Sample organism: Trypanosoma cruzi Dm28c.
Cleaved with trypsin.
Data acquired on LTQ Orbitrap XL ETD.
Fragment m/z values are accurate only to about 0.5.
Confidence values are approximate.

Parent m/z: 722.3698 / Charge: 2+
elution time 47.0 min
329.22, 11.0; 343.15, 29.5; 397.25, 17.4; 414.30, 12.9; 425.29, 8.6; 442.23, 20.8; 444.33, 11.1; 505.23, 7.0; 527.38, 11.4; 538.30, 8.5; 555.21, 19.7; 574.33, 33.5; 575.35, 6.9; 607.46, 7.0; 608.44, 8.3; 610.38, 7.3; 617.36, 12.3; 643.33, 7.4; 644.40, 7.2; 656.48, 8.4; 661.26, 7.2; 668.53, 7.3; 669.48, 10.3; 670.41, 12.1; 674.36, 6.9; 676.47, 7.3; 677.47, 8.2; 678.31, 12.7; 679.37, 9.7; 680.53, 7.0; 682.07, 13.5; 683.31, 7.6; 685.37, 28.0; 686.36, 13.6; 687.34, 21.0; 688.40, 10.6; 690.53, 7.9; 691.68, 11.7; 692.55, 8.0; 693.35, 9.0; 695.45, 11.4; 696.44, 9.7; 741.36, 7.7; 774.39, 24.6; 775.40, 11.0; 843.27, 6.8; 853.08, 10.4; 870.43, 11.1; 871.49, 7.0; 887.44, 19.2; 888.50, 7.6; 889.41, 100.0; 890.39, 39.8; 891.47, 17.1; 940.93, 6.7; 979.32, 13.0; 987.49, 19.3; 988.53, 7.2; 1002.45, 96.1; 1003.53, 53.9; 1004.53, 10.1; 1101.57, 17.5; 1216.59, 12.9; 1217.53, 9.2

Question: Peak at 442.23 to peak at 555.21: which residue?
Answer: The step is 112.98; leucine or isoleucine (L/I) has residue mass 113.08 and matches it.

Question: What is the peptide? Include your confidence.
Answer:
1. LNDVIDAEGDAIAK (almost certain, 99%)

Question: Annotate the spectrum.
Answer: y6 574.33, y8 774.39, y9 889.41, y10 1002.45, y11 1101.57, y12 1216.59, b3 343.15, b4 442.23, b5 555.21, b6 670.41, b7 741.36, b8 870.43, y7-18 685.37, b4-17 425.29, b5-17 538.30, a4 414.30, a5 527.38, y6 isotope 575.35, y8 isotope 775.40, y9 isotope 890.39, y10 isotope 1003.53, y12 isotope 1217.53

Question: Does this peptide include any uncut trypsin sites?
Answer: No site was missed.

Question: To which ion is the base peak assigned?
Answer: m/z 889.41 is identified as y9, representing the last 9 residues (DAEGDAIAK), charge 1+.